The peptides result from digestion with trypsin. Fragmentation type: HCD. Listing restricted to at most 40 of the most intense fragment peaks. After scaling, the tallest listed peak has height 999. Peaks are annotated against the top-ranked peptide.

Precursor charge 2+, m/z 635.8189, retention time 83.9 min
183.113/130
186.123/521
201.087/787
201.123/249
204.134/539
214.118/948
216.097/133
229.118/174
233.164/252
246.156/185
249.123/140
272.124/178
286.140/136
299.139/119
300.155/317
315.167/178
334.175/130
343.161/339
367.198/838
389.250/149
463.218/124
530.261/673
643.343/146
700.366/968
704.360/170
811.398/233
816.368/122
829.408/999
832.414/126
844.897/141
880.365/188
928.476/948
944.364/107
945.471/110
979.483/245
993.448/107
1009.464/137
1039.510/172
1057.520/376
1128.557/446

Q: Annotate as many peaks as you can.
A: a(3) at 186.123, internal-AE at 201.087, internal-EV-CO at 201.123, y(2) at 204.134, b(3) at 214.118, internal-EV at 229.118, internal-AAE at 272.124, internal-VEG at 286.140, internal-AEV at 300.155, a(4) at 315.167, internal-GLY at 334.175, b(4) at 343.161, y(3) at 367.198, internal-EGLY at 463.218, y(4) at 530.261, y(5) at 643.343, y(6) at 700.366, y(7)-H2O at 811.398, y(7) at 829.408, y(8) at 928.476, y(9)-H2O at 1039.510, y(9) at 1057.520, y(10) at 1128.557

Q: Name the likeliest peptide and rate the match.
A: AAAEVEGLYYGK
Certainty: near certain
Alternative assignments: none found

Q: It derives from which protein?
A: Metal-binding protein (CT1336, Q8KCS7), residues 38 to 49.